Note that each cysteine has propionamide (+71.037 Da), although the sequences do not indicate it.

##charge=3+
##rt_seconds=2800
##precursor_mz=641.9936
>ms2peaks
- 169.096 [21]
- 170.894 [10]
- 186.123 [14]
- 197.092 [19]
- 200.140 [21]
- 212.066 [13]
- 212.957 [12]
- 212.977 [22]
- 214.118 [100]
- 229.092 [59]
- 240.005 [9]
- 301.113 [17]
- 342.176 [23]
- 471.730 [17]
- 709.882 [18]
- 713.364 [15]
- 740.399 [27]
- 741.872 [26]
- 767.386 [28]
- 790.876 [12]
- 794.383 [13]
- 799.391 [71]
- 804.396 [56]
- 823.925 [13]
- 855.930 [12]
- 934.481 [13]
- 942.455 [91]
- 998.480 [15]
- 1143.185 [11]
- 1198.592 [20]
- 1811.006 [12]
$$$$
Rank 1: VNIN(deam)GGAVSLGHPIGM(ox)SGAR [0.40]
Neutral mass: 1922.959 Da
Peak identities: 186.123: a2, 197.092: b2-NH3, 214.118: b2, 301.113: internal N(deam)GGA, 713.364: y15++, 740.399: y8-CH4SO, 741.872: y16++, 767.386: y17-CH4SO++, 790.876: y17-NH3++, 799.391: y17++, 804.396: y8, 855.930: y18++, 934.481: y10-CH4SO, 998.480: y10, 1198.592: y12

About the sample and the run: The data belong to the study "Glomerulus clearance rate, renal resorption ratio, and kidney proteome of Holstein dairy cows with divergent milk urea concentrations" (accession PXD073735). The origin of the sample is Bos taurus. Experimental condition: strain: German Holstein; material: kidney cortex and medulla; medium: total mixed ration, 15% crude protein. Protein cleavage by trypsin. Measured on Q Exactive HF.